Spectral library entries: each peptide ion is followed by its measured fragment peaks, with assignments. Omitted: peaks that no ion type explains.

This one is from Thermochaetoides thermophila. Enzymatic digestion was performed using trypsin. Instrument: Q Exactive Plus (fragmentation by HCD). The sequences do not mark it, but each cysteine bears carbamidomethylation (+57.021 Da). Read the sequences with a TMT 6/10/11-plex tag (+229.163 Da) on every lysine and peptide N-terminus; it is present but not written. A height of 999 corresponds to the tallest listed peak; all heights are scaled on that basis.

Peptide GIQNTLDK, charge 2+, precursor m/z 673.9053
230.169	999	tag ion
287.191	198	b1
372.280	173	a2
376.274	970	y1
400.274	240	b2
491.301	111	y2
528.333	168	b3
642.373	137	b4
743.423	112	b5
819.475	135	y5
947.535	91	y6
971.535	321	b7
Estimated confidence: 99%

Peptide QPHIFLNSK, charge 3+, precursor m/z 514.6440
110.071	58	imm H
120.080	83	imm F
207.124	29	internal PH-CO
230.170	136	tag ion
233.164	100	internal IF-CO
235.119	23	internal PH
261.159	52	internal IF
296.673	999	b3++
330.233	18	a1
353.215	450	b4++
358.228	296	b1
376.275	192	y1
426.749	203	b5++
455.281	71	b2
463.307	304	y2
483.291	23	b6++
508.972	22	prec-NH3+++
540.311	18	b7++
559.341	22	y3-H2O
560.323	81	y3-NH3
564.344	120	a3
577.349	721	y3
592.339	909	b3
672.426	15	y4-H2O
673.408	63	y4-NH3
677.428	38	a4
690.433	550	y4
705.423	102	b4
819.492	16	y5-H2O
820.478	57	y5-NH3
837.502	541	y5
852.490	34	b5
950.586	53	y6
Estimated confidence: 99%

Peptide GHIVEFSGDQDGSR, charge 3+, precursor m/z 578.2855
110.071	109	imm H
120.080	149	imm F
175.118	70	y1
212.628	65	b2++
229.118	39	internal VE
230.170	87	tag ion
269.170	196	b3++
287.191	48	b1
318.704	125	b4++
319.171	240	y3
383.225	247	b5++
396.254	88	a2
424.249	999	b2
434.198	49	y4
456.760	25	b6++
509.338	84	a3
537.333	440	b3
545.230	52	y5-NH3
562.257	184	y5
636.402	137	b4
677.284	70	y6
734.305	272	y7
765.445	152	b5
803.328	30	y8-H2O
821.337	421	y8
968.405	260	y9
1079.437	72	y10-H2O
1097.447	257	y10
1196.515	51	y11
Estimated confidence: 99%

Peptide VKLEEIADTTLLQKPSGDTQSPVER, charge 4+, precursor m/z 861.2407
175.119	323	y1
230.170	734	tag ion
343.750	87	b2++
464.814	327	b4++
500.281	110	y4
529.335	696	b5++
585.877	472	b6++
599.405	104	internal LQK
621.396	469	b7++
678.909	884	b8++
720.429	165	b9-H2O++
729.435	312	b9++
757.469	853	b14+++
765.408	422	y12++
770.951	413	b10-H2O++
779.959	562	b10++
816.420	621	y7
820.925	94	y13-NH3++
827.496	326	b11-H2O++
829.436	318	y13++
836.498	290	b11++
837.004	329	b11++ isotope
856.734	354	prec-H2O++++
856.987	662	prec-NH3++++
857.236	566	prec-NH3++++ isotope
876.176	268	b18+++
885.981	302	y14++
893.044	243	b12++
942.524	288	y15++
957.068	194	b13++
988.468	94	y9
993.044	218	y16++
1038.574	193	y24+++
1043.569	479	y17++
1101.082	223	y18++
1135.700	190	b14++
1172.552	999	y11
1193.143	195	y20++
1257.662	255	y21++
Estimated confidence: 99%

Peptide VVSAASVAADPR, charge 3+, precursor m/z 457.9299
115.086	14	internal AA-CO
141.065	12	internal SA-H2O
143.081	10	internal AA
143.117	172	internal VA-CO
158.092	12	y1-NH3
159.076	11	internal SA
159.112	59	internal VS-CO
171.112	11	internal VA
175.119	97	y1
187.107	17	internal VS
230.170	30	tag ion
254.160	20	y2-H2O
255.144	70	y2-NH3
272.171	999	y2
301.242	23	a1
329.237	60	b1
387.196	10	y3
428.306	70	b2
497.327	71	b3-H2O
515.338	147	b3
529.271	130	y5
558.380	37	a4
568.364	46	b4-H2O
586.375	285	b4
628.337	25	y6
629.419	18	a5
657.412	217	b5
715.372	35	y7
716.449	25	a6
726.433	261	b6-H2O
744.444	252	b6
825.501	11	b7-H2O
Estimated confidence: 99%

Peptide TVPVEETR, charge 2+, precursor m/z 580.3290
102.055	41	imm E
112.087	39	imm R-NH3
158.092	97	y1-NH3
175.119	314	y1
197.128	29	internal VP
230.170	320	tag ion
259.091	36	internal EE
259.140	138	y2-NH3
276.166	999	y2
303.222	84	a1
326.170	42	internal PVE
331.217	399	b1
388.181	30	y3-NH3
402.291	141	a2
405.208	187	y3
412.274	65	b2-H2O
430.285	725	b2
455.212	46	internal PVEE
534.249	43	y4
571.325	156	prec-H2O++
598.412	80	a4
626.406	289	b4
713.345	84	y6-NH3
727.455	71	a5
730.372	682	y6
755.449	462	b5
829.441	261	y7
856.496	129	a6
884.492	640	b6
957.542	39	a7
985.538	100	b7
Estimated confidence: 99%